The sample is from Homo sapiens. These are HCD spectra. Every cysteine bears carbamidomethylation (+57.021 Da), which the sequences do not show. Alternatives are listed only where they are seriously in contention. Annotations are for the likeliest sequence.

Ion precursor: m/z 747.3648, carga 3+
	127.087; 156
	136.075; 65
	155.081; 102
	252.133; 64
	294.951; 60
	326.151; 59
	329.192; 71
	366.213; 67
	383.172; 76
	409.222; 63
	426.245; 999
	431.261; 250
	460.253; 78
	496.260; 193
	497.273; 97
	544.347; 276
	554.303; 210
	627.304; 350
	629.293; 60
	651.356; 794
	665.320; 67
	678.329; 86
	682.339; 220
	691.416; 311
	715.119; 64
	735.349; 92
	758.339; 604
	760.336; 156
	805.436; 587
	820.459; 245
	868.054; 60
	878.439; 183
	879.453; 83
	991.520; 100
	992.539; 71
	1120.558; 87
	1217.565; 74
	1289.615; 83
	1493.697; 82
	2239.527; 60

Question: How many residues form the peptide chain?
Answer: It has 23 residues.

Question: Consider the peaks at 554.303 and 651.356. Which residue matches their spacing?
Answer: For a gap of 97.053, the match is proline (P), with residue mass 97.053.

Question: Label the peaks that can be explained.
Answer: y3 +PGR 329.192, y4 +P 426.245, y6 +GA 554.303, y7 +P 651.356, y9 +GP 805.436, b2 +GP 155.081, b3 +P 252.133, b4 +M 383.172, b5 +L 496.260, b6 +M 627.304, b7 +M 758.339, y4-NH3 409.222, a2 127.087, int. PPM 326.151, int. PPPPA 460.253

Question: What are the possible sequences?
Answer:
1. GPPMLMMPPPPAAM[+15.9949]GPPGAPPGR, high, 98%

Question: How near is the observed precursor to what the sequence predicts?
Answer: The error is -2.2 ppm, given a calculated m/z of 747.3664.

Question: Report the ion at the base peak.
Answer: m/z 426.245, ion y4, the last 4 residues (PPGR), charge 1+.

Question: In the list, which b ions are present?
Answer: b2, b3, b4, b5, b6 and b7.